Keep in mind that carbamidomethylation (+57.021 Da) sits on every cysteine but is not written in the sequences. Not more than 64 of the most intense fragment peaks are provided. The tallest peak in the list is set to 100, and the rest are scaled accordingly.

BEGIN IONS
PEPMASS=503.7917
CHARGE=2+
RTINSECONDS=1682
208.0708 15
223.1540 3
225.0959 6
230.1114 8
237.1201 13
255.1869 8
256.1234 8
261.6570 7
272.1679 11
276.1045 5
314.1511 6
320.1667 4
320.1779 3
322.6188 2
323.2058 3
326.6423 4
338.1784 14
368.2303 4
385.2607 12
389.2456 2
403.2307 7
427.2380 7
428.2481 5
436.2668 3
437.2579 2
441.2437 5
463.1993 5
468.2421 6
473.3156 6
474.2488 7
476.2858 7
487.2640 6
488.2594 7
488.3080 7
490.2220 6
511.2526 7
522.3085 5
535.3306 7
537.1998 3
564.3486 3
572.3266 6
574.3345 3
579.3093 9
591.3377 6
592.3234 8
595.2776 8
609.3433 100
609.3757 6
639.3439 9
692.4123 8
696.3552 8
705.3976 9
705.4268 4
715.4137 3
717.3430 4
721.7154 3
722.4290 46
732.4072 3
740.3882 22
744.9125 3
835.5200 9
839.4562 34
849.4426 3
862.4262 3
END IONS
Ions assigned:
261.66 y4++
272.17 y2+
338.18 internal-ISH
368.23 y3-NH3+
385.26 y3+
428.25 internal-NIIS
468.24 b5-NH3+
522.31 y4+
591.34 y5-H2O+
592.32 y5-NH3+
609.34 y5+
705.40 y6-NH3+
722.43 y6+
835.52 y7+
Proposed peptide: GNIISHLPR - 99%
Chemical formula: C44H75N15O12; Calculated monoisotopic mass: 1005.5720 Da; Explained intensity: 43%; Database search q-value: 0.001; Measured neutral mass: 1005.569 Da; Residues whose order the peaks leave open: G1-N2, P8-R9
Looks chimeric with: APVTYSITR [z=2] - y3+ 389.25, y5+ 639.34, y6+ 740.39, y7+ 839.46

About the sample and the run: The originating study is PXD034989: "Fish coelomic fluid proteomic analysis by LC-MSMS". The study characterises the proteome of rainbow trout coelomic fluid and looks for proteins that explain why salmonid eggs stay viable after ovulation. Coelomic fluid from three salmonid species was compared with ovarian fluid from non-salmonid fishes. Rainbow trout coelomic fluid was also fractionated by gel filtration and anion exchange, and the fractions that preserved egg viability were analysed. The digest was prepared with trypsin. Instrument for these spectra: timsTOF Pro.